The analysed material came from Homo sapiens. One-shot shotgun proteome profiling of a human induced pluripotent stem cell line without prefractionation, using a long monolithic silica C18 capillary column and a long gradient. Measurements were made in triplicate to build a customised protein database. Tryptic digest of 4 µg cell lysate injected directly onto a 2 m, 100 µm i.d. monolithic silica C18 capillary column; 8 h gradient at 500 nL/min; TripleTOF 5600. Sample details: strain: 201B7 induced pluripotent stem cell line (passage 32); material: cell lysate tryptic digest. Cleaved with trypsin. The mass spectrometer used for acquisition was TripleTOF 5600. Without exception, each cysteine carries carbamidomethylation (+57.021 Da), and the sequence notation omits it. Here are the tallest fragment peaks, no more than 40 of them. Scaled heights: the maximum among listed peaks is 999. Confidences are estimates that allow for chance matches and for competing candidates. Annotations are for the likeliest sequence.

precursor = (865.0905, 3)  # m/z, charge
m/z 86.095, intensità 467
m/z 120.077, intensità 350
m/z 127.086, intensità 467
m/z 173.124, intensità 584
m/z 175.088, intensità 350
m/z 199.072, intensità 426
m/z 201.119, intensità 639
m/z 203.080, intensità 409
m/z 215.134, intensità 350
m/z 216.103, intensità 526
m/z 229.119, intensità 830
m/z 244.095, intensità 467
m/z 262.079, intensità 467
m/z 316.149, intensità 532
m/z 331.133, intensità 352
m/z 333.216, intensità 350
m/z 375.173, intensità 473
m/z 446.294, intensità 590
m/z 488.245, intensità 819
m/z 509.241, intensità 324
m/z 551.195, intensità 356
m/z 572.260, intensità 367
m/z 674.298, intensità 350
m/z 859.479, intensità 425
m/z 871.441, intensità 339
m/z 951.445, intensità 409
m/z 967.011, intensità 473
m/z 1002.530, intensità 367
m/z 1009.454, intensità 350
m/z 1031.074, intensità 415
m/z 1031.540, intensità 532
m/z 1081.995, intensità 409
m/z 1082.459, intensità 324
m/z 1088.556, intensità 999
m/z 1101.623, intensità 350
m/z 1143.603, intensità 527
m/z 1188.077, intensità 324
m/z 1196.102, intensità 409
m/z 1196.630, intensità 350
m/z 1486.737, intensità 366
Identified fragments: 86.095 = imm. L/I, 120.077 = imm. F, 175.088 = a2, 203.080 = b2, 215.134 = y4-NH3^2+, 333.216 = y3, 446.294 = y4, 859.479 = y14^2+, 967.011 = y16^2+, 1002.530 = y17^2+, 1088.556 = y19^2+, 1101.623 = y9, 1143.603 = y20-H2O^2+, 1196.102 = y21^2+
Best hit: AMSQDGASQFQEVIRQELELSVK 90%
Modified residues: none | Elemental formula: C110H181N31O39S | Calculated monoisotopic mass: 2592.2854 Da | Error: -13.8 ppm | Explained intensity: 35% | Bond coverage: 8 of 22 | From protein: UTP--glucose-1-phosphate uridylyltransferase (UGP2, Q16851) | Position in protein: 11-33 | Order not shown by the fragments: A1-M2, S3-Q4, D5-G6, S8-Q9, F10-I14, R15-E19, S21-K23